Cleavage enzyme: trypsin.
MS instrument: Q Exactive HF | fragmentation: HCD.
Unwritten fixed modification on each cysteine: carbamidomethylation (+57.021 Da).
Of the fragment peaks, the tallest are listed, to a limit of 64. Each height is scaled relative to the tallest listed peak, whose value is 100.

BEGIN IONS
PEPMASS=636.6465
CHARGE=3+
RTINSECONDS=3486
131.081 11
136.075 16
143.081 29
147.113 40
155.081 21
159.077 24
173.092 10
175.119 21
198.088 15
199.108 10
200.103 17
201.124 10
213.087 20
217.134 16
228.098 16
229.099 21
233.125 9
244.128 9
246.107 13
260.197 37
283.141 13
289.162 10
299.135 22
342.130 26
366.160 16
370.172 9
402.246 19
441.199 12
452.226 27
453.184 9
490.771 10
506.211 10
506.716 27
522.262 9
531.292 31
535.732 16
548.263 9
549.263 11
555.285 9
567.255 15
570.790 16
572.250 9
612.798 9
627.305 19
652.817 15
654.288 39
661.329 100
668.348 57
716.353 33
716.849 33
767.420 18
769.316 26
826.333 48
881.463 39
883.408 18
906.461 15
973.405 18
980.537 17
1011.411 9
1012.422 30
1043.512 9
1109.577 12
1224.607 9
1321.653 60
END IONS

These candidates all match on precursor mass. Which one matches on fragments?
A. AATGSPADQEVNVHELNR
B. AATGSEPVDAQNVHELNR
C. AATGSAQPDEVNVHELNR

C (AATGSAQPDEVNVHELNR).

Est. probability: 0.99
Fragment annotation: 131.081: int. TG-CO, 143.081: b2, 155.081: int. AT-H2O, 159.077: int. TG, 173.092: int. AT, 175.119: y1, 200.103: int. AQ, 213.087: int. PD, 228.098: int. TGS-H2O, 244.128: b3, 246.107: int. TGS, 283.141: b4-H2O, 289.162: y2, 342.130: int. PDE, 370.172: b5-H2O, 402.246: y3, 441.199: int. PDEV, 490.771: y8++, 531.292: y4, 555.285: y9++, 612.798: y10++, 652.817: y11-NH3++, 661.329: y11++, 668.348: y5, 716.353: y12-H2O++, 716.849: y12-NH3++, 767.420: y6, 881.463: y7, 980.537: y8, 1109.577: y9, 1224.607: y10, 1321.653: y11